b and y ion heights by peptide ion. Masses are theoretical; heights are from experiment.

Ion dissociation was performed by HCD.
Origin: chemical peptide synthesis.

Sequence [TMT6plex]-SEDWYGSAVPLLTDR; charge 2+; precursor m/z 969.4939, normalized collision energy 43
<peaks>
561.272 [100] [b3]
175.119 [65] [y1]
747.351 [26] [b4]
317.202 [17] [b1]
446.245 [17] [b2]
714.414 [17] [y6]
1377.716 [16] [y12]
1054.468 [15] [b7]
1125.505 [12] [b8]
910.414 [10] [b5]
967.436 [9] [b6]
391.194 [7] [y3]
1028.573 [7] [y10]
1191.637 [7] [y11]
290.146 [5] [y2]
1224.573 [5] [b9]
504.278 [4] [y4]
813.483 [3] [y7]
884.520 [3] [y8]
1492.743 [2] [y13]
971.552 [1] [y9]
</peaks>

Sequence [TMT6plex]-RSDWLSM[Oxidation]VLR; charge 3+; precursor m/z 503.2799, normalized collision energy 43
<peaks>
294.669 [100] [b3++]
175.119 [24] [y1]
487.766 [12] [b6++]
387.708 [8] [b4++]
193.639 [6] [b1++]
387.271 [6] [y3]
588.330 [6] [b3]
237.155 [4] [b2++]
288.203 [4] [y2]
444.250 [4] [b5++]
561.284 [2] [b7++]
621.339 [2] [y5]
774.410 [2] [b4]
386.271 [1] [b1]
561.784 [1] [y9++]
</peaks>

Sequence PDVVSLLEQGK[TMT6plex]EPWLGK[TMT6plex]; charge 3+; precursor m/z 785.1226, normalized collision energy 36
<peaks>
213.087 [100] [b2]
312.155 [93] [b3]
829.513 [62] [y5]
972.072 [56] [y13++]
872.014 [47] [y11++]
815.472 [45] [y10++]
433.297 [42] [y2]
686.921 [29] [y8++]
750.951 [29] [y9++]
376.276 [27] [y1]
546.381 [25] [y3]
928.556 [22] [y12++]
1021.606 [22] [y14++]
411.224 [16] [b4]
958.556 [11] [y6]
498.256 [9] [b5]
658.411 [9] [y7++]
732.461 [9] [y4]
1071.140 [7] [y15++]
611.340 [5] [b6]
1128.654 [5] [y16++]
724.424 [4] [b7]
1372.835 [4] [y8]
853.467 [2] [b8]
1395.804 [2] [b11]
1524.847 [2] [b12]
</peaks>

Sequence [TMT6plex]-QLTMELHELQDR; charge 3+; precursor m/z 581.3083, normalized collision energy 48
<peaks>
358.229 [100] [b1]
572.361 [84] [b3]
175.119 [80] [y1]
471.313 [63] [b2]
531.289 [41] [y4]
660.331 [38] [y5]
832.444 [37] [b5]
703.401 [33] [b4]
797.390 [14] [y6]
418.204 [10] [y3]
290.146 [9] [y2]
399.199 [9] [y6++]
945.528 [6] [b6]
910.474 [4] [y7]
1039.517 [2] [y8]
</peaks>

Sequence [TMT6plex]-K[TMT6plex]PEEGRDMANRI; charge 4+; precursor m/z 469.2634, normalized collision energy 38
<peaks>
471.787 [100] [b4++]
466.740 [80] [y8++]
294.218 [75] [b1++]
407.265 [65] [b3++]
529.617 [53] [b10+++]
424.243 [50] [b7+++]
473.283 [48] [y4]
644.309 [45] [y11++]
604.324 [34] [y5]
531.261 [31] [y9++]
500.297 [22] [b5++]
719.350 [20] [y6]
385.901 [18] [b6+++]
402.246 [16] [y3]
467.924 [12] [b8+++]
491.603 [12] [b9+++]
587.428 [9] [b1]
132.102 [6] [y1]
288.203 [5] [y2]
595.783 [5] [y10++]
342.744 [2] [b2++]
429.875 [2] [y11+++]
</peaks>

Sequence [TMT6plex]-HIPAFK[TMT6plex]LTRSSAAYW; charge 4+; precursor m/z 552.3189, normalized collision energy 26
<peaks>
668.059 [100] [b14+++]
613.705 [53] [b13+++]
205.097 [22] [y1]
368.160 [6] [y2]
367.229 [5] [b1]
480.313 [5] [b2]
590.026 [5] [b12+++]
920.054 [4] [b13++]
863.978 [2] [y13++]
576.321 [1] [y13+++]
</peaks>

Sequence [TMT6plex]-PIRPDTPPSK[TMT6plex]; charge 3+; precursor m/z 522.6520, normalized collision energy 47
<peaks>
404.748 [100] [b5++]
560.361 [64] [y3]
657.413 [38] [y4]
376.276 [30] [y1]
463.308 [25] [y2]
440.307 [19] [b2]
298.708 [14] [b3++]
808.488 [12] [b5]
758.461 [11] [y5]
280.684 [10] [y3++]
329.210 [8] [y4++]
455.271 [5] [b6++]
970.541 [4] [y7]
347.234 [3] [b4++]
596.408 [3] [b3]
327.223 [2] [b1]
503.798 [2] [b7++]
693.461 [2] [b4]
595.840 [1] [b9++]
</peaks>